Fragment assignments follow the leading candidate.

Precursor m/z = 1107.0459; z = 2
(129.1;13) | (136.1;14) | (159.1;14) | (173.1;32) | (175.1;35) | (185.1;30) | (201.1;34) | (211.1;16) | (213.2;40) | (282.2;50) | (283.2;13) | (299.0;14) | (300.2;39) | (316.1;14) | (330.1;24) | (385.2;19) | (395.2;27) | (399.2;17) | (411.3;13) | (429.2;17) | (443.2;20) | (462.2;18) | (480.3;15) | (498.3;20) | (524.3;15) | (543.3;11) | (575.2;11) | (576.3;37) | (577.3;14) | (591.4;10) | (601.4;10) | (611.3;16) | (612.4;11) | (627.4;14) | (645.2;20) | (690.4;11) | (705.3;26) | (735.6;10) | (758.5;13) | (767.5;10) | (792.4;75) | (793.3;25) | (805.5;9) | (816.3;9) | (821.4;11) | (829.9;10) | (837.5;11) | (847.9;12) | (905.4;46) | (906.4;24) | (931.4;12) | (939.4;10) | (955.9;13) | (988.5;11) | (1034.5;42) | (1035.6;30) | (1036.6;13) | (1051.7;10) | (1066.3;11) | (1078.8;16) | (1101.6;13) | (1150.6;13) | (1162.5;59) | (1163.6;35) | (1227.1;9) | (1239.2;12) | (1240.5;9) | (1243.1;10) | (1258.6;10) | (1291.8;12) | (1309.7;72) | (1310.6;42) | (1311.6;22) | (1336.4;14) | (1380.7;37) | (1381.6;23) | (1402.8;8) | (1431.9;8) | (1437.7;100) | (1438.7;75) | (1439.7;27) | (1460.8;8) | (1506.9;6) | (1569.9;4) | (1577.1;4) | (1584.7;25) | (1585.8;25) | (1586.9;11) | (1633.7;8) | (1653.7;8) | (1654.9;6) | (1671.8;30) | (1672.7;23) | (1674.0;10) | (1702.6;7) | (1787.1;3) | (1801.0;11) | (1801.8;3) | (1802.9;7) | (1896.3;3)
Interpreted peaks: {"175.1": "y1", "462.2": "y3", "576.3": "y4", "705.3": "y5", "792.4": "y6", "905.4": "y7", "1034.5": "y8", "1162.5": "y9", "1309.7": "y10", "1380.7": "y11", "1437.7": "y12", "1584.7": "y13", "1671.8": "y14", "213.2": "b2", "300.2": "b3", "1653.7": "y14-H2O", "282.2": "b3-H2O", "395.2": "b4-H2O", "524.3": "b5-H2O", "611.3": "b6-H2O", "758.5": "b7-H2O", "185.1": "a2", "385.2": "a4", "601.4": "a6", "805.5": "a8", "159.1": "immonium W", "577.3": "y4 iso1", "793.3": "y6 iso1", "906.4": "y7 iso1", "1035.6": "y8 iso1", "1163.6": "y9 iso1", "1310.6": "y10 iso1", "1381.6": "y11 iso1", "1438.7": "y12 iso1", "1585.8": "y13 iso1", "1672.7": "y14 iso1"}
Candidate: VLSIESFGAFQELSENTWR (firm)
Modifications: none
Calculated mass: 2212.0800 Da
Precursor mass error: -1.3 ppm
Intensity explained: 60%
Cleavages seen: 15 of 18
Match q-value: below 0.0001
Protein: Kinase non-catalytic C-lobe domain-containing protein 1 (Kndc1, Q0KK55)
Position in protein: 198-216
Measured neutral mass: 2212.077 Da
Residues the ladder does not order: V1-L2, I4-E5, T17-W18

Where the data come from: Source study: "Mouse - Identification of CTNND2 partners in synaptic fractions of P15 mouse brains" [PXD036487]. The origin of the sample is Mus musculus. Sample conditions: strain: Swiss; material: brain synaptic membrane fraction; time: postnatal day 15. The proteins had been digested by trypsin. Fragmentation was carried out by HCD, with Orbitrap Fusion as the instrument. Low-resolution MS/MS; allow 0.5 m/z on fragment masses.